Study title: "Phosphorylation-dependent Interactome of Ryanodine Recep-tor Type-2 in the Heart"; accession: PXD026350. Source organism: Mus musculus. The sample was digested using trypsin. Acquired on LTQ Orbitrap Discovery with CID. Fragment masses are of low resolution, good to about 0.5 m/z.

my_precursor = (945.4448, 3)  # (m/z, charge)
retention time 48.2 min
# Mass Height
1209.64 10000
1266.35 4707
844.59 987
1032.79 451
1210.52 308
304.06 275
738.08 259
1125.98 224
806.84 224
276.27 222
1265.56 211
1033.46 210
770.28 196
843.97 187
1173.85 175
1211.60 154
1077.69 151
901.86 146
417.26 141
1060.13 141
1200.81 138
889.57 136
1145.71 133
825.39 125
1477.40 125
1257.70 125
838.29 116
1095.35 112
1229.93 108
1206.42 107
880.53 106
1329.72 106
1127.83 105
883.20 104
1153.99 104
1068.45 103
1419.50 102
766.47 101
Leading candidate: [Carbamidomethyl]-FVLPANAFASPLQNPDNHC[Carbamidomethyl]FC[Carbamidomethyl]TEK, 35%
Assignments: b2 (304.06), y21+++ (806.84), y22+++ or y6 (844.59), y17++ (1032.79), y19++ (1125.98), y21++ (1209.64), y22++ (1266.35)